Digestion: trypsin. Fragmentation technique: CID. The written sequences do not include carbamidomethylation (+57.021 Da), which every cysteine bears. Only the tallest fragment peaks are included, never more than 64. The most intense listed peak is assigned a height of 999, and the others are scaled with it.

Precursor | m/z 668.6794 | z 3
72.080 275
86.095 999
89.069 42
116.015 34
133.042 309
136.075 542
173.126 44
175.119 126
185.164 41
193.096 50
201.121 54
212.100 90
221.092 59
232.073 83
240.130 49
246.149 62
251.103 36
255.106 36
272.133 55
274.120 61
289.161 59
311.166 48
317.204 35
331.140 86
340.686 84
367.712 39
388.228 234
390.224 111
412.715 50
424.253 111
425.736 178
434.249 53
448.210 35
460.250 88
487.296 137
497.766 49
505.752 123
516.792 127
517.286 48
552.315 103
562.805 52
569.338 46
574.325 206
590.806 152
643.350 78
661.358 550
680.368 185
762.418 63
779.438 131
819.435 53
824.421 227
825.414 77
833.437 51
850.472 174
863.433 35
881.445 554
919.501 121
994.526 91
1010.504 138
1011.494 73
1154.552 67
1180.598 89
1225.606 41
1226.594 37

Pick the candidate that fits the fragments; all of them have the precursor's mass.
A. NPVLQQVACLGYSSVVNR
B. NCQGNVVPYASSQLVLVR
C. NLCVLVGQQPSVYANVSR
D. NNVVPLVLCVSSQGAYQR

Option A.

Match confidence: 98%
Fragment assignments:
m/z 175.119: y1
m/z 289.161: y2
m/z 388.228: y3
m/z 487.296: y4
m/z 574.325: y5
m/z 661.358: y6
m/z 824.421: y7
m/z 412.715: y7++
m/z 881.445: y8
m/z 994.526: y9
m/z 497.766: y9++
m/z 1154.552: y10
m/z 1225.606: y11
m/z 212.100: b2
m/z 311.166: b3
m/z 424.253: b4
m/z 552.315: b5
m/z 680.368: b6
m/z 779.438: b7
m/z 850.472: b8
m/z 1010.504: b9
m/z 1180.598: b11
m/z 272.133: y2-NH3
m/z 643.350: y6-H2O
m/z 863.433: y8-H2O
m/z 762.418: b7-NH3
m/z 833.437: b8-NH3
m/z 193.096: internal GY-CO
m/z 221.092: internal GY
m/z 232.073: internal AC
m/z 251.103: internal YS
m/z 274.120: internal CL
m/z 331.140: internal VAC
m/z 72.080: V immonium
m/z 86.095: L/I immonium
m/z 133.042: C(cam) immonium
m/z 136.075: Y immonium